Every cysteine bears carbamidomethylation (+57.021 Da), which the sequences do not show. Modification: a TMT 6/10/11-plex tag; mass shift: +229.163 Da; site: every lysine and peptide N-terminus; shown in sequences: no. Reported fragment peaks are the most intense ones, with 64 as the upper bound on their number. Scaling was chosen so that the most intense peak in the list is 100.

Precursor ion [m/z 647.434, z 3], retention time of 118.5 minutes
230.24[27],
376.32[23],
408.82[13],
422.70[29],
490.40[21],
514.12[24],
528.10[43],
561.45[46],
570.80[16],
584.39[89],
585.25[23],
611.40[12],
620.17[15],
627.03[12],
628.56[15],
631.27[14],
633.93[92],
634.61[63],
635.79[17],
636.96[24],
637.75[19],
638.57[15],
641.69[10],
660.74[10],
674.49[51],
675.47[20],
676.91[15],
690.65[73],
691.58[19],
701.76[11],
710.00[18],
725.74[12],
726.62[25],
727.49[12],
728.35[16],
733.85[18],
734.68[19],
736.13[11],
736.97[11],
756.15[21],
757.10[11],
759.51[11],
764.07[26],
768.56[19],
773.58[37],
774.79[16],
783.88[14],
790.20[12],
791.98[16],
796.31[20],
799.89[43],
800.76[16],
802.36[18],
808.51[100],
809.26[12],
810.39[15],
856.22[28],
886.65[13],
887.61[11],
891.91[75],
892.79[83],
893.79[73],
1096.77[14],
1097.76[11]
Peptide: ISGKPILVLANK
Probability: 99%
Calculated mass: 1939.2803 Da
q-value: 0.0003
Source protein: ADP-ribosylation factor-like protein 13B (ARL13B, Q3SXY8)
Residues: 120-131
Organism: Homo sapiens
Neutral mass: 1939.280 Da
Annotation:
y1: 376.32
y2: 490.40
b6++: 528.10
y3: 561.45
b7++: 584.39
b8++: 633.93
prec-H2O+++: 641.69
y4: 674.49
y4 13C: 675.47
b9++: 690.65
y10++: 756.15
y5: 773.58
y11++: 799.89
y6: 886.65
y8: 1096.77
y8 13C: 1097.76

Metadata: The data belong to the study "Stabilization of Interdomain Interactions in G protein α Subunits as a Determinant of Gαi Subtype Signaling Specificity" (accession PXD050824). Sample from Homo sapiens. Protease used: trypsin. Which instrument and fragmentation? Orbitrap Fusion and CID. The fragment scans are low resolution (about ±0.5 m/z).